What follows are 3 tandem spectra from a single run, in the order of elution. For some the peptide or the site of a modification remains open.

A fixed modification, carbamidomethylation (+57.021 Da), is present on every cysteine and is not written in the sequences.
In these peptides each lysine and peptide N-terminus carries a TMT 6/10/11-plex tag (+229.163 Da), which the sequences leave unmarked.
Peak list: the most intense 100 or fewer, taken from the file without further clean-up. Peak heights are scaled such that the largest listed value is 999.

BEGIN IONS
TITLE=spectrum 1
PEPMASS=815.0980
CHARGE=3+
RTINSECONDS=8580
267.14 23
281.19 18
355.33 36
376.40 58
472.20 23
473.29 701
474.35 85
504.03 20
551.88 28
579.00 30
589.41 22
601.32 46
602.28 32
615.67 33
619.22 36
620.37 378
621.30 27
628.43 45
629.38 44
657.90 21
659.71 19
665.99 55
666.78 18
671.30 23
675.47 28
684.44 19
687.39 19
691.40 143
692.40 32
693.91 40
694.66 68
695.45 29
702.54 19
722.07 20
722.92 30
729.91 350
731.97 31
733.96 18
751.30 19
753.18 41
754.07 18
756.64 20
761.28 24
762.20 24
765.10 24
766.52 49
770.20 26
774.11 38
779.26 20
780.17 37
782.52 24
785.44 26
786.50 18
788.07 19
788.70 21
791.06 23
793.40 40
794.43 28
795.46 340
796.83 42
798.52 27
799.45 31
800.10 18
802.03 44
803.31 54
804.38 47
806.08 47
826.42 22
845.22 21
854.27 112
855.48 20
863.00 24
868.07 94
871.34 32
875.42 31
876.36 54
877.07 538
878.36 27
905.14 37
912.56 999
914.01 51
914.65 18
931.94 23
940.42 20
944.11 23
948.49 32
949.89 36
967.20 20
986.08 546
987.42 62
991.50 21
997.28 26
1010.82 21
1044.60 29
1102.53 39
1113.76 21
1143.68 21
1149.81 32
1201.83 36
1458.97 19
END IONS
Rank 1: LQ[Deamidated]GVSCQVVEGAMYAFPK - 60% or LQGVSCQ[Deamidated]VVEGAMYAFPK - 20%
Localization is not certain.
Peak labels (top candidate):
b15^2: 912.56
y2: 473.29
b16^2: 986.08
b14^2: 877.07
y3: 620.37
b12^2: 729.91
b13^2: 795.46
y4: 691.40
b14-H2O^2: 868.07
y2 iso1: 474.35
b9^2: 601.32
b4: 628.43
b8: 1102.53
y4 iso1: 692.40
b6: 875.42
y3 iso1: 621.30
y10^2: 671.30
b2: 472.20

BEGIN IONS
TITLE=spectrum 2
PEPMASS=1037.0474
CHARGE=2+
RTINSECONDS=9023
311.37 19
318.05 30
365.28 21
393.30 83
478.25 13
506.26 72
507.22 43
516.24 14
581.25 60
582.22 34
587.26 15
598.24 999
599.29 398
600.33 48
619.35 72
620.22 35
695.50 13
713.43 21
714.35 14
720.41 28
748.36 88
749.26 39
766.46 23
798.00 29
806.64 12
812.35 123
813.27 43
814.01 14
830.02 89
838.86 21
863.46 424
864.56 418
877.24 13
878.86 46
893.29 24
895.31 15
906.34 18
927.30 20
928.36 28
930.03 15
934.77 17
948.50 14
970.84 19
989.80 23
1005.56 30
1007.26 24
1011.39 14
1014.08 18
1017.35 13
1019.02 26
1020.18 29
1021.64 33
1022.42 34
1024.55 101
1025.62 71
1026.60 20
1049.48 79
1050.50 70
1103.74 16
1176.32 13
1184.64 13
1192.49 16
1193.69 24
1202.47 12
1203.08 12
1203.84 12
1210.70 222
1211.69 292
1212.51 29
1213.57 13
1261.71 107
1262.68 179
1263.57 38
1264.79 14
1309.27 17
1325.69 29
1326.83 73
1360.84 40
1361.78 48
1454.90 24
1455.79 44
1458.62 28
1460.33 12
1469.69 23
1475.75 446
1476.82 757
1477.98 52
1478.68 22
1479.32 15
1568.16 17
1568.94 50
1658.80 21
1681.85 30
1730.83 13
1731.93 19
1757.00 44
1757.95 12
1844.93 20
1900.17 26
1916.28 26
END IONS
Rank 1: YILEN[Deamidated]WPDVDPNVLR - 99%
Peak labels:
y5: 598.24
b10: 1475.75
b5: 863.46
y5 iso1: 599.29
y10: 1210.70
y7: 812.35
b8: 1261.71
y9: 1024.55
b4: 748.36
b1: 393.30
b6: 1049.48
b3: 619.35
b2: 506.26
y9 iso1: 1025.62
y5-NH3: 581.25
y7 iso1: 813.27
b9: 1360.84
b4 iso1: 749.26
b3 iso1: 620.22
a6: 1021.64
y11: 1325.69
a4: 720.41
b10-NH3: 1458.62
y10-NH3: 1193.69
y6: 713.43
a1: 365.28
a12: 1658.80

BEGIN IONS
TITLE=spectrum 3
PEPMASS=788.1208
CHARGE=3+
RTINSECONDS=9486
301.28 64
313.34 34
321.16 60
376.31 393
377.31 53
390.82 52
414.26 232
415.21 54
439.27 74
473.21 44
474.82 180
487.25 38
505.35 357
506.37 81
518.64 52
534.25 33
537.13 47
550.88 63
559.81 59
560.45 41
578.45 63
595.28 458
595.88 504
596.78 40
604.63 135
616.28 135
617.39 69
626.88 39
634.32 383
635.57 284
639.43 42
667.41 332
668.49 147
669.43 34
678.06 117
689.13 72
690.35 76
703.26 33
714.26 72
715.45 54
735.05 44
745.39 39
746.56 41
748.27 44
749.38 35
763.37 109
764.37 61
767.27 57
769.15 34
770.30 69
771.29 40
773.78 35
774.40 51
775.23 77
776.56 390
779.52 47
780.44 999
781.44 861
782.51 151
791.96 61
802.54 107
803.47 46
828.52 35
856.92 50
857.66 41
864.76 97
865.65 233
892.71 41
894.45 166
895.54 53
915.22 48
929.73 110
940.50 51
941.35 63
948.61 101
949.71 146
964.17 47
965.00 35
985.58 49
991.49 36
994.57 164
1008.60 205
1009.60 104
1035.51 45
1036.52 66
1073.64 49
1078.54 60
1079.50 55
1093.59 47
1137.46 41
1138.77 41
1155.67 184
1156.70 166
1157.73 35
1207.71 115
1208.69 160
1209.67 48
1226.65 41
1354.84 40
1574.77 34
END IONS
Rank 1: ALPGVIPASTAFNLFEQ[Deamidated]K - 99%
Peak labels:
b6: 780.44
y4: 781.44
b11-H2O^2: 595.28
y1: 376.31
y3: 634.32
y2: 505.35
b5: 667.41
b2: 414.26
y6: 1008.60
y7: 1155.67
b8^2: 474.82
y7 iso1: 1156.70
y5: 894.45
y8-H2O: 1208.69
y4 iso1: 782.51
b5 iso1: 668.49
b11^2: 604.63
y3-H2O: 616.28
b12^2: 678.06
b11: 1207.71
b16^2: 929.73
y4-H2O: 763.37
y6 iso1: 1009.60
b8: 948.61
b15^2: 864.76
y2 iso1: 506.37
b1: 301.28
b2 iso1: 415.21
y5 iso1: 895.54
y1 iso1: 377.31
y8: 1226.65
b12: 1354.84
y2-H2O: 487.25
y6-NH3: 991.49

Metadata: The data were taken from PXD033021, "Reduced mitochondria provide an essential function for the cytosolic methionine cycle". Sample organism: Paratrimastix pyriformis. Conditions of this sample: material: cells; tmt channels: differential centrifugation subcellular fractions (LOPIT). Digested with trypsin. Run on Orbitrap Fusion, fragmented with CID. Low-resolution MS/MS; allow 0.5 m/z on fragment masses.